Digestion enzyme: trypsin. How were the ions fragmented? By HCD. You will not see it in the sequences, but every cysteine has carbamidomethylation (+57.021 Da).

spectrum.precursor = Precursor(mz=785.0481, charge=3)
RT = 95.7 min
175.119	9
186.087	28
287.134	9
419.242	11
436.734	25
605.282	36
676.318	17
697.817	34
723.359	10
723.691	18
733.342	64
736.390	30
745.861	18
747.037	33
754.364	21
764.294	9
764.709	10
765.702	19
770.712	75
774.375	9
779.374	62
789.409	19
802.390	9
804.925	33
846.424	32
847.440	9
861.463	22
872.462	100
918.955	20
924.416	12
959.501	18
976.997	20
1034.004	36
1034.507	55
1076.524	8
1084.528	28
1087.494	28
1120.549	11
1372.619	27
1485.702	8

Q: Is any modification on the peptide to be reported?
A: Yes. To report: carbamylation on the N-terminus.

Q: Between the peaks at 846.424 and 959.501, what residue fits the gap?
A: The spacing of 113.077 matches leucine or isoleucine (L/I), whose residue mass is 113.084.

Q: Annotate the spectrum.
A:
y1: 175.119
b2: 186.087
b3: 287.134
y5: 605.282
b12++: 697.817
y18+++: 723.359
y18+++ isotope: 723.691
y6: 733.342
y12++: 736.390
y19+++: 747.037
b13++: 754.364
prec-NH3+++: 779.374
b14-NH3++: 802.390
y13++: 804.925
y7: 846.424
y14++: 861.463
y8: 959.501
y17++: 1034.004
y17++ isotope: 1034.507
y18++: 1084.528

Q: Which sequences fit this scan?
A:
- [Carbamyl]-AATDDDLHRINELIQGNMQR (confidence 0.99)